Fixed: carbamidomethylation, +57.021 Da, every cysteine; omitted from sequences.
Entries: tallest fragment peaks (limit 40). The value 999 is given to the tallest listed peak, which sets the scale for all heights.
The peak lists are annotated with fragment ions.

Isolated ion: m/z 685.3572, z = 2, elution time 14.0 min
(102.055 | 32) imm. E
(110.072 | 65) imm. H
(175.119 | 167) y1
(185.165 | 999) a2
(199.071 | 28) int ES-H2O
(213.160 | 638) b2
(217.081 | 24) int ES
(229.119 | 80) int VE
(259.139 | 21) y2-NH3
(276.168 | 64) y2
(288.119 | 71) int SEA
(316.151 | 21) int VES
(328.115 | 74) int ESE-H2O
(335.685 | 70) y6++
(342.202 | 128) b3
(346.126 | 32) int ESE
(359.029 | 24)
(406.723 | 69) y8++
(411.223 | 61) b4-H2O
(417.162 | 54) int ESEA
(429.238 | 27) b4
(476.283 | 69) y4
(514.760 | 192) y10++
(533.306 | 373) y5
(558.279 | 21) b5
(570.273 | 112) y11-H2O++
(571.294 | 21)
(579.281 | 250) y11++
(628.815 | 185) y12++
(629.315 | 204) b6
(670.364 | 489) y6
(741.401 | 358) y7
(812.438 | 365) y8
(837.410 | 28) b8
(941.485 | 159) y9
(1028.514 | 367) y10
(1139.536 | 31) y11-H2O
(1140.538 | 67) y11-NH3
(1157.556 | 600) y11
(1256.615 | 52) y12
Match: IVESEAAHGTVTR [confident]
Mods: none
Calculated mass: 1368.6997 Da
Error: +0.1 ppm
Backbone bonds with an ion: 11 of 12
Taxon: Paracoccus denitrificans
Observed mass: 1368.700 Da

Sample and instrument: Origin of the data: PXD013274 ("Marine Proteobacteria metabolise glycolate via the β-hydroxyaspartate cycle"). The material is from Paracoccus denitrificans PD1222. Experimental condition: strain: PD1222; material: cells; time: mid-exponential phase; extract: SDS lysate, tryptic peptides (SP3). Proteolysis: trypsin. Instrument for these spectra: Q Exactive.